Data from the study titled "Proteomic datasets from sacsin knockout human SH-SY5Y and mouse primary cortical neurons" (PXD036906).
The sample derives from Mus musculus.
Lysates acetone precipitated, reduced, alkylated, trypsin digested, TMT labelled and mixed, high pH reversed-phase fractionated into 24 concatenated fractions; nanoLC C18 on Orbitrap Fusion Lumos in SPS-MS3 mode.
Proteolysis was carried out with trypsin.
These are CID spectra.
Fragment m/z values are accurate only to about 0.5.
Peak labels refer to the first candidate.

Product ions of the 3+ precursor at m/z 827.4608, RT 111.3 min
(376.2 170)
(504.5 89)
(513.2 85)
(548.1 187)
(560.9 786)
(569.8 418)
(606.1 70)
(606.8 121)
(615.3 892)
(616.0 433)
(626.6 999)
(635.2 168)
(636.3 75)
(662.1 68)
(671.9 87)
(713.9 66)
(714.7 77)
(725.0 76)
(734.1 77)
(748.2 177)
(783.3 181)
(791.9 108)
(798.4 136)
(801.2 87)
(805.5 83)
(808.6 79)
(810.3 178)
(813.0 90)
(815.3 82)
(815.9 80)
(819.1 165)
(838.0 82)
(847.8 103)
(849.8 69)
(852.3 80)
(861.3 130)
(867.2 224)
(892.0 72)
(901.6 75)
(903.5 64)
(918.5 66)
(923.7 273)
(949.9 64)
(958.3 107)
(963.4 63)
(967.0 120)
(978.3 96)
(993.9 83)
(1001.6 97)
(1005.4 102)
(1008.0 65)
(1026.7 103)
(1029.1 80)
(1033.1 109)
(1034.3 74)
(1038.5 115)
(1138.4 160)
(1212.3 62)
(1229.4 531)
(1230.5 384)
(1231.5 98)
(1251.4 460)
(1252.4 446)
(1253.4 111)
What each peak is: 376.2 -> y1 +K(tmt), 548.1 -> y3 +GD, 635.2 -> y4 +S, 748.2 -> y5 +L, 861.3 -> y6 +L, 918.5 -> y7 +G, 1229.4 -> y10 +PVN(deam), 615.3 -> y10++, 671.9 -> y11++ +L, 662.1 -> b4, 513.2 -> b7++ +FES, 1138.4 -> b8 +L, 569.8 -> b8++, 1251.4 -> b9 +L, 626.6 -> b9++, 810.3 -> b13++, 967.0 -> b16++ +LLS, 801.2 -> b13-H2O++, 636.3 -> y4 isotope, 1230.5 -> y10 isotope, 1252.4 -> b9 isotope
Candidate peptides:
  (tmt)-FDGIFESLLPVN(deam)GLLSGDK(tmt) | probable, 90%
Molecular formula: C109[13C]8H184N22[15N]2O34 | Calculated mass: 2479.3616 Da | Mass error: -0.4 ppm | Protein's organism: Mus musculus | Measured neutral mass: 2479.361 Da | Order taken from the database: F1-I4, F5-S7, P10-N12, G17-D18